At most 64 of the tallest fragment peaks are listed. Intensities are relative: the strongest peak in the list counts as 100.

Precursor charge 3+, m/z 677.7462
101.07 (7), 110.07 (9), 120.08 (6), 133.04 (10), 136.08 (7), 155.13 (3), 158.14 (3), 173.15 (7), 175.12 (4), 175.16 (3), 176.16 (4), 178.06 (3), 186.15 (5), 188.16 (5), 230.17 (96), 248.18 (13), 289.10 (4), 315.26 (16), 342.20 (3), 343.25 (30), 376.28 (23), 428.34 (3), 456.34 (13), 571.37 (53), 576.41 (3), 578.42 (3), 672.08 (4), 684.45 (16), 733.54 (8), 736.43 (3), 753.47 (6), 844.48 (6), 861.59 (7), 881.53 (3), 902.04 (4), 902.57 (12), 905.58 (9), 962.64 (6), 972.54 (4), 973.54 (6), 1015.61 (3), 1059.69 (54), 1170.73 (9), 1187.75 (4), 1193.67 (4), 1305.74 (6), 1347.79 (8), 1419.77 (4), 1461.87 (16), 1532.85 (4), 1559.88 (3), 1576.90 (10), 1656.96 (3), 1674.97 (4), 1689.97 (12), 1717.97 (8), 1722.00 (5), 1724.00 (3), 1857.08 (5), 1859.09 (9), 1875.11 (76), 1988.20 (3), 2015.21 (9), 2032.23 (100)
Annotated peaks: {"101.07": "immonium Q", "133.04": "immonium C(cam)", "230.17": "intact tag", "315.26": "a1", "342.20": "internal IDL", "343.25": "b1", "376.28": "y1", "428.34": "a2", "456.34": "b2", "571.37": "b3", "672.08": "parent-NH3(3+)", "684.45": "b4", "733.54": "y2", "844.48": "b5", "861.59": "y3", "962.64": "y4", "972.54": "b6", "1059.69": "y5", "1170.73": "y6-NH3", "1187.75": "y6", "1347.79": "y7"}
Candidate peptides:
- (+229.16)-LIDLC(+57.02)QPTQK(+229.16)K(+229.16) (0.99)
Modified residues: a TMT 6/10/11-plex tag on the N-terminus, carbamidomethylation on C5, a TMT 6/10/11-plex tag on K10 and a TMT 6/10/11-plex tag on K11 | Elemental formula: C82[13C]12H162N19[15N]3O24S | Monoisotopic mass: 2030.2167 Da | Bonds covered: 10 of 10 | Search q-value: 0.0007 | Protein: Structural maintenance of chromosomes protein 1A (SMC1A, Q14683) | Residues: 519-529 | Taxon: Homo sapiens

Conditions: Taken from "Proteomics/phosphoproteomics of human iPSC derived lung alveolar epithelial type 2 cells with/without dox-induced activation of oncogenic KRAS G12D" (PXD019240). The sample was sourced from Homo sapiens. Experimental condition: strain: iPSC line with NKX2-1 GFP and SFTPC tdTomato reporters; material: iPSC-derived alveolar epithelial type 2 cells; genotype: doxycycline-inducible KRAS G12D in AAVS1; extract: whole proteome; tmt mix: doxycycline vs vehicle. The enzyme used for digestion was trypsin. Which instrument? Q Exactive HF-X. Fragments with a clear isotope pattern were recalculated as singly charged ions.